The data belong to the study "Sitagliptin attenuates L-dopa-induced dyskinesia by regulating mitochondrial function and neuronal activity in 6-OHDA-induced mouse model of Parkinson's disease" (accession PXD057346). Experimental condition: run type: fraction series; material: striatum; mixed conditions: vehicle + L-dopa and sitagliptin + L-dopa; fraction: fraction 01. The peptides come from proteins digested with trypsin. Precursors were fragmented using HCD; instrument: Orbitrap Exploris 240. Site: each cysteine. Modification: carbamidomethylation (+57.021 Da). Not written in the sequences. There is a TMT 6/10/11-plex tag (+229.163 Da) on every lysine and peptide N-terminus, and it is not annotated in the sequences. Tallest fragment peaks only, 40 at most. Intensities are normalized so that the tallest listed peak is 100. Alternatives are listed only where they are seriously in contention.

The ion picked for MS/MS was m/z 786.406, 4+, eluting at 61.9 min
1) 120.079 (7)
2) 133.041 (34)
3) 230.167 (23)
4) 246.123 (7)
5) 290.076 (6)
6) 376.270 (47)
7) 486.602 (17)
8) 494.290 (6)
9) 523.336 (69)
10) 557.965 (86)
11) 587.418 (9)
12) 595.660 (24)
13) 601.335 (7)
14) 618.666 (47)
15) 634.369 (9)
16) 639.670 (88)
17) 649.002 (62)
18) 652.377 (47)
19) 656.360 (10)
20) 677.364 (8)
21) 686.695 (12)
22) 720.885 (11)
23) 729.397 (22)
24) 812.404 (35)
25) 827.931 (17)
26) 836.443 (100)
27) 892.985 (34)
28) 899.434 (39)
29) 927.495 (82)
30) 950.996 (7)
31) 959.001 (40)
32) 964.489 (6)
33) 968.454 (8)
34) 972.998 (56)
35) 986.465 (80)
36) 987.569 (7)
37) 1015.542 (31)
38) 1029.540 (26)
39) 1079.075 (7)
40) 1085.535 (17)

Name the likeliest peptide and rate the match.
KSPSEARQDVDLCLVSSCEFK [near certain]

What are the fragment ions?
imm(F) = 120.079 | imm(C(cam)) = 133.041 | cleaved tag = 230.167 | int. CE = 290.076 | y1+ = 376.270 | b9+++ = 486.602 | b5++ = 494.290 | y2+ = 523.336 | b11+++ = 557.965 | b1+ = 587.418 | b12+++ = 595.660 | y3-H2O+ = 634.369 | b13+++ = 649.002 | y3+ = 652.377 | b14+++ = 686.695 | b9-NH3++ = 720.885 | b9++ = 729.397 | y4+ = 812.404 | b11-NH3++ = 827.931 | b11++ = 836.443 | b12++ = 892.985 | y5+ = 899.434 | b13-NH3++ = 964.489 | y6-H2O+ = 968.454 | b13++ = 972.998 | y6+ = 986.465 | b5+ = 987.569 | b14++ = 1029.540 | b15++ = 1079.075 | y7+ = 1085.535

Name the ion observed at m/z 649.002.
Identity of m/z 649.002: b13+++ - the first 13 residues (KSPSEARQDVDLC), charge 3+.